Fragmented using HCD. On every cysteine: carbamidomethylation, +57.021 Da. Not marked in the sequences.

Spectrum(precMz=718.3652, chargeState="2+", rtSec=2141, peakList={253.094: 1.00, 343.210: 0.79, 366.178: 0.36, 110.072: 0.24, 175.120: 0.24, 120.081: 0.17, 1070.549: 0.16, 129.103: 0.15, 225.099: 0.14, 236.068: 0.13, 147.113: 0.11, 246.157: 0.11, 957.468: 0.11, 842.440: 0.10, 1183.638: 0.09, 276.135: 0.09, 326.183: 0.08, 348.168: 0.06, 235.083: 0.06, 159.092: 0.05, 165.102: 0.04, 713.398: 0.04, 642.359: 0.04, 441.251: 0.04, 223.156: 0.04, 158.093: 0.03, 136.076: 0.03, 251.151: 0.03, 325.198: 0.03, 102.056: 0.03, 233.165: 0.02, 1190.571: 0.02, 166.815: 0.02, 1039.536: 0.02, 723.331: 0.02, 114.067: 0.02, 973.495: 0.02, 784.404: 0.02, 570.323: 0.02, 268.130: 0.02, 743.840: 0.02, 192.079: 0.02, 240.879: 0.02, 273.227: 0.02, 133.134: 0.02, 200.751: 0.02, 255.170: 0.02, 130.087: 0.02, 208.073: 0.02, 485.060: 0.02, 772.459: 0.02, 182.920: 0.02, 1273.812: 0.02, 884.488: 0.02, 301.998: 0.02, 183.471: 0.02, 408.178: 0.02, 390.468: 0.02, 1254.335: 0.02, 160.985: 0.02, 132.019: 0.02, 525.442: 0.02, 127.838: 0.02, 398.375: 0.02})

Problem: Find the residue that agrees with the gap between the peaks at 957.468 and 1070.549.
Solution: Measured gap 113.081 versus residue mass 113.084: a match to leucine or isoleucine (L/I).

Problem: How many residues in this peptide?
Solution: Number of residues: 13.

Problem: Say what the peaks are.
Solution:
175.120	y1
246.157	y2
343.210	y3
642.359	y6
713.398	y7
842.440	y8
957.468	y9
1070.549	y10
1183.638	y11
253.094	b2
366.178	b3
723.331	b6
1190.571	b11
158.093	y1-NH3
325.198	y3-H2O
326.183	y3-NH3
235.083	b2-H2O
348.168	b3-H2O
225.099	a2
223.156	internal HL-CO
251.151	internal HL
102.056	immonium E
110.072	immonium H

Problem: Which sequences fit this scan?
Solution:
1) DHLLDEALADPAR, probability 0.99